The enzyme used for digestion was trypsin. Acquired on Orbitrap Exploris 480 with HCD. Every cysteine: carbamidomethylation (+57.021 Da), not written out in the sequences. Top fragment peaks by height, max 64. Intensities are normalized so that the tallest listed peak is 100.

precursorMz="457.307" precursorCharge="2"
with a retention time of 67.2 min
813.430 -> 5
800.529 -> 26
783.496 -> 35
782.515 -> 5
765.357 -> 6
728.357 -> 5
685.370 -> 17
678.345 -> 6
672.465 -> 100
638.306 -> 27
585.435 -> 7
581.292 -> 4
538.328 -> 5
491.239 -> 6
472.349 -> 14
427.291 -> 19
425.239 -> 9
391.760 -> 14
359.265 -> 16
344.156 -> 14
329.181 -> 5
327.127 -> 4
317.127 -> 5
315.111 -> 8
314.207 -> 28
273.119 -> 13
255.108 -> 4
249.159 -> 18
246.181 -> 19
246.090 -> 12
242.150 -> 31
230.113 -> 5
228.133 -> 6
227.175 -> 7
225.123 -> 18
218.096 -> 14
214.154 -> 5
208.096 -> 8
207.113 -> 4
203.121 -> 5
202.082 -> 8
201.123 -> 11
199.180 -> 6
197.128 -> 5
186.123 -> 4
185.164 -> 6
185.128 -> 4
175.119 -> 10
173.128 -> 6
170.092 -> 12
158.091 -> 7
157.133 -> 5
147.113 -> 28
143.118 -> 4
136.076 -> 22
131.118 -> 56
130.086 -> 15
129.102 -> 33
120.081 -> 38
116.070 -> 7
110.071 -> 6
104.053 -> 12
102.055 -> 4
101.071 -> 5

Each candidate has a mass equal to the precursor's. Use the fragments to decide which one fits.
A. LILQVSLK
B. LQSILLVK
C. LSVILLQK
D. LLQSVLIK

The answer is B, LQSILLVK. b and y ions matched: 3 for A, 9 for B, 3 for C and 4 for D.

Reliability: 99%
Peak identities:
  147.113 y1
  246.181 y2
  359.265 y3
  472.349 y4
  585.435 y5
  672.465 y6
  800.529 y7
  242.150 b2
  329.181 b3
  129.102 y1-H2O
  130.086 y1-NH3
  782.515 y7-H2O
  783.496 y7-NH3
  391.760 y7-H2O²⁺
  225.123 b2-NH3
  425.239 b4-NH3
  538.328 b5-NH3
  214.154 a2
  173.128 internal SI-CO
  199.180 internal IL-CO
  201.123 internal SI
  227.175 internal IL
  314.207 internal SIL
  427.291 internal SILL
  101.071 Q immonium